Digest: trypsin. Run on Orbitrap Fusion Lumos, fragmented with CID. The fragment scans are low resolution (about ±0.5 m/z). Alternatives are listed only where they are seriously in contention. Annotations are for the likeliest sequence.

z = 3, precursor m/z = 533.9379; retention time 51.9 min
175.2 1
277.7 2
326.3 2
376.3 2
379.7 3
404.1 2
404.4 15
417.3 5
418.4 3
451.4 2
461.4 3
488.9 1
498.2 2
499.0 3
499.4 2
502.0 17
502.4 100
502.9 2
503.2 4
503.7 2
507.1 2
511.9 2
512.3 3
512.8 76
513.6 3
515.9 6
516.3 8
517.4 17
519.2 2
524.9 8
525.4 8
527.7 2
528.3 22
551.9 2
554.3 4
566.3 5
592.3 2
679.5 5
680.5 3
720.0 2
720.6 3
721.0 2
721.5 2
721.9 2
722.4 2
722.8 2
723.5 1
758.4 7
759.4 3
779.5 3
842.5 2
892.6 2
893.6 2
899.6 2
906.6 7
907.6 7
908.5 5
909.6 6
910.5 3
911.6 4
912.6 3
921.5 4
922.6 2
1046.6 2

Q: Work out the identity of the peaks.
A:
417.3 y4
554.3 y5
277.7 y5++
758.4 y7
379.7 y7++
921.5 y8
461.4 y8++
566.3 b2
679.5 b3
842.5 b4
899.6 b5
1046.6 b6
592.3 b7++
528.3 p-H2O+++
680.5 b3 M+1
759.4 y7 M+1
922.6 y8 M+1

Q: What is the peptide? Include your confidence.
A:
* [+304.2071]-M[+15.9949]NLYGFHGGQR (99%)

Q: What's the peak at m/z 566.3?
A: For m/z 566.3, the assignment is b2: the first 2 residues (MN), charge 1+.

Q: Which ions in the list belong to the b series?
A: b2, b3, b4, b5, b6 and b7.

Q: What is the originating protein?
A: Tenascin-X (TNXB, P22105), residues 2053 to 2063.